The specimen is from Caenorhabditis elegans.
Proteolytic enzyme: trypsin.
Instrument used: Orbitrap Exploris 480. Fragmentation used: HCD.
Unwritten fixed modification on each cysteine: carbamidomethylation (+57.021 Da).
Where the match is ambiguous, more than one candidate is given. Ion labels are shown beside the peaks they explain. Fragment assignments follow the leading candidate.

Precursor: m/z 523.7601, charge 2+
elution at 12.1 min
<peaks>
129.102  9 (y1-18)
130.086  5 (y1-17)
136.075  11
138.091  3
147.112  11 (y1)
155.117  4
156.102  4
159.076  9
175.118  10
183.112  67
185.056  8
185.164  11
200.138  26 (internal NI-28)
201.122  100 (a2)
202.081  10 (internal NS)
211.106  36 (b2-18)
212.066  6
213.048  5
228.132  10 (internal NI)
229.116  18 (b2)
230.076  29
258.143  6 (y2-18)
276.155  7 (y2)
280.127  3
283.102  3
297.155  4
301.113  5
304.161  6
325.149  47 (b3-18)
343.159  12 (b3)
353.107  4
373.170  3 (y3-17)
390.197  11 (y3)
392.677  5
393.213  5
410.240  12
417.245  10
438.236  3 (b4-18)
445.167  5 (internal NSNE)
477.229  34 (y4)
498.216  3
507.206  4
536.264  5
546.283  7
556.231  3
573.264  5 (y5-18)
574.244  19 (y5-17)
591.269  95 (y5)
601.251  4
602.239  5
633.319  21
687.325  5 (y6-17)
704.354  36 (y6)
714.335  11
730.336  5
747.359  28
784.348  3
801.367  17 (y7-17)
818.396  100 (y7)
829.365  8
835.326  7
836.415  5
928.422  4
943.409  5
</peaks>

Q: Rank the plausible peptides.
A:
#1 EVNINSNEK 99%

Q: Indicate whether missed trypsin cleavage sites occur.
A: No missed cleavages.

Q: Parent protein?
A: Uncharacterized protein EEED8.3 (EEED8.3, Q09294), residues 48 to 56.

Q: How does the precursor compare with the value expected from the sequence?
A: +1.6 ppm, based on a calculated m/z of 523.7593.

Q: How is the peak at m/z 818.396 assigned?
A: The ion observed at m/z 818.396 is y7. It represents the last 7 residues (NINSNEK), charge 1+.